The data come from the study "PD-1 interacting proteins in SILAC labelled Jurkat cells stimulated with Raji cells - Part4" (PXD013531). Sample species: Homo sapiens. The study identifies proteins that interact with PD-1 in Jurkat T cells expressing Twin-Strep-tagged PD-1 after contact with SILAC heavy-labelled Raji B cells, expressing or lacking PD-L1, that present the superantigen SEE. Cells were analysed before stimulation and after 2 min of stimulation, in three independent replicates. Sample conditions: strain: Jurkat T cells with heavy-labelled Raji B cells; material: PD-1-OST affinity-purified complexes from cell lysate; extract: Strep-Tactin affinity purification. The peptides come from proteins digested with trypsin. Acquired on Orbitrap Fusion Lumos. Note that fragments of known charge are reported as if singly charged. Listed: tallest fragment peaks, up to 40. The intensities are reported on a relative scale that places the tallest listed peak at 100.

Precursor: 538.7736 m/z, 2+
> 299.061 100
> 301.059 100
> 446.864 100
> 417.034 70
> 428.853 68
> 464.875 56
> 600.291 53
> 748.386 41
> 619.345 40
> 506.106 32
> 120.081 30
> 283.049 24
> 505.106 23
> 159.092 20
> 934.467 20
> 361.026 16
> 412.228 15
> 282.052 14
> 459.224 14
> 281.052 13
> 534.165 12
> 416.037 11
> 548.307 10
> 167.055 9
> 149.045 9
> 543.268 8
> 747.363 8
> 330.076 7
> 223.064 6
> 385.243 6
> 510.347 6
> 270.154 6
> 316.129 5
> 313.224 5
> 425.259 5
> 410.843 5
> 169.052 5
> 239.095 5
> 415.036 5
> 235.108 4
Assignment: AAWEAYLSR(+10.01)
ID confidence: 0.99
Monoisotopic mass: 1075.5326 Da | Intensity explained: 15% | Protein match: Uridine 5'-monophosphate synthase (UMPS, P11172) | Observed mass: 1075.533 Da
Peak labels: {"Imm-W": 159.092, "y3": 385.243, "y7-NH3++": 459.224, "y4": 548.307, "y5": 619.345, "y6": 748.386, "y7": 934.467}